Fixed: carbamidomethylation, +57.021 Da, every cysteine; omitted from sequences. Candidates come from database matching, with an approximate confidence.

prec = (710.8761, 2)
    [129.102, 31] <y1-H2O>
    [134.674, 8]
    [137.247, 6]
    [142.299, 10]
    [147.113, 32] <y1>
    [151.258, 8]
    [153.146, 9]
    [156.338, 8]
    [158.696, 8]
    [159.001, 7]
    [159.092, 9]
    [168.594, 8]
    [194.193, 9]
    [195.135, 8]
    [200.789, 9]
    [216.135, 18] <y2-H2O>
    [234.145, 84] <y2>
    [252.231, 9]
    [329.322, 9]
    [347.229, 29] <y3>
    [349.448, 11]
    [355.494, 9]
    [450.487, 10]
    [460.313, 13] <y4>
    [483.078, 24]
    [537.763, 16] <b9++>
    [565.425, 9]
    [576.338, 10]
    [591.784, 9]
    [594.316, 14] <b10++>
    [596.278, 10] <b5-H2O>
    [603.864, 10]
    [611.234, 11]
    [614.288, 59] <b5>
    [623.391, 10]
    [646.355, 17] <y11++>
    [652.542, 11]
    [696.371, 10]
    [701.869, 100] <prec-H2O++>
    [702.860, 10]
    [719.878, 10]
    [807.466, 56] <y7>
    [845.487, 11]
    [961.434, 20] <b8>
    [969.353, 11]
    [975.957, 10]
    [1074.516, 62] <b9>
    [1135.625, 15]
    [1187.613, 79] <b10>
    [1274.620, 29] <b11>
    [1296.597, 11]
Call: ENVRDPYSLLSK, firm
Monoisotopic mass: 1419.7358 Da | Matched intensity: 67% | Backbone bonds with an ion: 6 of 11 | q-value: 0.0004 | Protein: Pre-mRNA-splicing factor sap114 (sap114, O13900) | Position in protein: 213-224 | Neutral mass: 1419.738 Da | Order not fixed by the main ion series: N2-D5, P6-S8

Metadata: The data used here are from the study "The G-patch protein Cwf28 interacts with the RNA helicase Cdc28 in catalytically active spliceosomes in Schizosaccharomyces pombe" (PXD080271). Sample origin: Schizosaccharomyces pombe. The sample: strain: h- cwf28-TAP::KanMX4; genotype: Cwf28 C-terminally TAP-tagged; material: tandem affinity purification eluate from cells; treatment: bait: Cwf28-TAP; medium: YE + 5S, 32 °C; extract: tandem affinity purification, tryptic digest. For digestion, trypsin was used. Acquisition details: instrument LTQ Orbitrap Elite, fragmentation HCD.